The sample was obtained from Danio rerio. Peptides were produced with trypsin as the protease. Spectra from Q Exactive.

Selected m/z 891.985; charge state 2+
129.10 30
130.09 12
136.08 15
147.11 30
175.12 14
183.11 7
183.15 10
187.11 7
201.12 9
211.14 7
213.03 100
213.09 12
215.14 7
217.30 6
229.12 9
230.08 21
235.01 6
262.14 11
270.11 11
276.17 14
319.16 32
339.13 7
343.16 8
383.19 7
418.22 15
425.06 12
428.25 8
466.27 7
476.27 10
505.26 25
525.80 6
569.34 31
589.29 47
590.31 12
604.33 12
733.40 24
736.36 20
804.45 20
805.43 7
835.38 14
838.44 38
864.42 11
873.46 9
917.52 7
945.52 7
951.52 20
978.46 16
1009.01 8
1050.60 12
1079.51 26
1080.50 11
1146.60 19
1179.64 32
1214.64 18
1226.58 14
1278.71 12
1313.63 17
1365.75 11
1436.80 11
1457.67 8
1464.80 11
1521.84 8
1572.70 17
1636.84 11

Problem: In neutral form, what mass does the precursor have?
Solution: 1781.955 Da, i.e. (m/z − 1.00728) × 2.

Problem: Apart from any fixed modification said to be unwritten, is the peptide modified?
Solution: No reportable modification.

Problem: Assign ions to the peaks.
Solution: y1 147.11; y2 262.14; y3 319.16; y4 418.22; y5 505.26; y6 604.33; y9 945.52; y12 1214.64; b5 569.34; b8 838.44; b9 951.52; b9^2+ 476.27; b10 1050.60; b10^2+ 525.80; b11 1179.64; b12 1278.71; b13 1365.75; b14 1464.80; b15 1521.84; b16 1636.84; y1-H2O 129.10; y1-NH3 130.09; int(PGD) 270.11; int(PGDI) 383.19

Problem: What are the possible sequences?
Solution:
* AREIVPGDIVEVSVGDK (very high, 99%)

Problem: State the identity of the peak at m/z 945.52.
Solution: m/z 945.52, ion y9, the last 9 residues (IVEVSVGDK), charge 1+.